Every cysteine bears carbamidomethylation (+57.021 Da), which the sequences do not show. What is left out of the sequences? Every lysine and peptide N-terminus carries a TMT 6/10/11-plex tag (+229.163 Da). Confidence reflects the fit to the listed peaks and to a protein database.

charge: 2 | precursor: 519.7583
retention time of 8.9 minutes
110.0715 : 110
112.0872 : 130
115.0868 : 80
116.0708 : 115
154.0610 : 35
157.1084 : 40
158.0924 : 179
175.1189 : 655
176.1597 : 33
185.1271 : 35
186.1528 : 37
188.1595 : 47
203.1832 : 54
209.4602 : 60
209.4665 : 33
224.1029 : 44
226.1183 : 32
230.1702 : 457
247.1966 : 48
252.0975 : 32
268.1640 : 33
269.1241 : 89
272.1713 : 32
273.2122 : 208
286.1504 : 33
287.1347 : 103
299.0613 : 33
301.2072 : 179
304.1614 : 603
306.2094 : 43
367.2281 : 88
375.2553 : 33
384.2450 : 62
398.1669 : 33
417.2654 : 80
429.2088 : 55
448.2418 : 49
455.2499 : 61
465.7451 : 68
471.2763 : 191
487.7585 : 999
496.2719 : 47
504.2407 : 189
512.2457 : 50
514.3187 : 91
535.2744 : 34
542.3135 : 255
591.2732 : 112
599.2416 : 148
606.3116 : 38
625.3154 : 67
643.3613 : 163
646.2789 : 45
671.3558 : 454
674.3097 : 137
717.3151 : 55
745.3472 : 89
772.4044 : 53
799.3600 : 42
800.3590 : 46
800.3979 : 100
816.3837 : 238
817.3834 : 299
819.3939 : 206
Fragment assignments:
175.1189 y1 +R
304.1614 y2 +E
504.2407 y4 +AE
591.2732 y5 +S
301.2072 b1 +A
448.2418 b2 +M[Oxidation]
535.2744 b3 +S
606.3116 b4 +A
157.1084 y1-H2O
158.0924 y1-NH3
286.1504 y2-H2O
287.1347 y2-NH3
674.3097 y6-CH4SO
384.2450 b2-CH4SO
471.2763 b3-CH4SO
542.3135 b4-CH4SO
671.3558 b5-CH4SO
800.3979 b6-CH4SO
273.2122 a1
487.7585 prec-CH4SO++
112.0872 immonium R-NH3
230.1702 intact tag
Candidate: AM[Oxidation]SAEER
Confidence: 0.99
Calculated mass: 1037.5014 Da; Precursor mass error: +0.6 ppm; Share of listed intensity explained: 63%; Bond coverage: 6 of 6; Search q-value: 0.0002; Protein: 5-formyltetrahydrofolate cyclo-ligase (MTHFS, P49914); Position in protein: 23-29; Order not fixed by the main ion series: none

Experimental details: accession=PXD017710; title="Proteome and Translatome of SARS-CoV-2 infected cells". The sample was taken from Homo sapiens. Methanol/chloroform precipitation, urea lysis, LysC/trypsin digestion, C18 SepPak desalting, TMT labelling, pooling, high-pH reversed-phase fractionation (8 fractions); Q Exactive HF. Recorded for this sample: run type: fraction series; material: cells; fraction: 1. Enzyme: trypsin. Spectra were acquired by HCD fragmentation; the instrument was Q Exactive HF.